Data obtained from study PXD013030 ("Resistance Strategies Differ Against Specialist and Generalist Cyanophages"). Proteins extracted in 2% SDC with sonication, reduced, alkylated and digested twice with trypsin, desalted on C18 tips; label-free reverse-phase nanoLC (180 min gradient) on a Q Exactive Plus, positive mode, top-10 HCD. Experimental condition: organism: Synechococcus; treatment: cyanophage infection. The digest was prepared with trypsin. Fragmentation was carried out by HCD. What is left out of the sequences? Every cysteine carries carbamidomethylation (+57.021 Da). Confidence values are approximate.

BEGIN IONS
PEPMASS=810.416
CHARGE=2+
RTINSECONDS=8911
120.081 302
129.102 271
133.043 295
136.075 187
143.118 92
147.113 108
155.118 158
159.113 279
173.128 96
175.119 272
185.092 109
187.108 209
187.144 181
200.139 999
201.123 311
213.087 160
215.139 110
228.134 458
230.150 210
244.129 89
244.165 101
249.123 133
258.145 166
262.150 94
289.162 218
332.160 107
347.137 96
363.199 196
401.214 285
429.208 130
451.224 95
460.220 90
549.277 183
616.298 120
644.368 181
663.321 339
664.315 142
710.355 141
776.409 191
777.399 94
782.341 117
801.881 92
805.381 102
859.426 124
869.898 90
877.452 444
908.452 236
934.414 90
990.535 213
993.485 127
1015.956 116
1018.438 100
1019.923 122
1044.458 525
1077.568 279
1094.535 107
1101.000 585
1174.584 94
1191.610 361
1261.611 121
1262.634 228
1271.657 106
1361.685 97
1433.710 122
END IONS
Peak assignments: a2 159.113; y1 175.119; b2 187.108; b3 244.129; y2 262.150; y3 363.199; a5 401.214; b5 429.208; y4 549.277; y5 663.321; y6 776.409; y7 877.452; y8 990.535; y9 1077.568; y10-NH3 1174.584; y10 1191.610; y13 1433.710
Putative peptide: SVGNANSLTINWTSR (fairly high, 90%)
Mods: none; Elemental formula: C68H110N22O24; Monoisotopic mass: 1618.8063 Da; Matched intensity: 30%; Neutral mass: 1618.817 Da; Residues the ladder does not order: S1-V2, N4-A5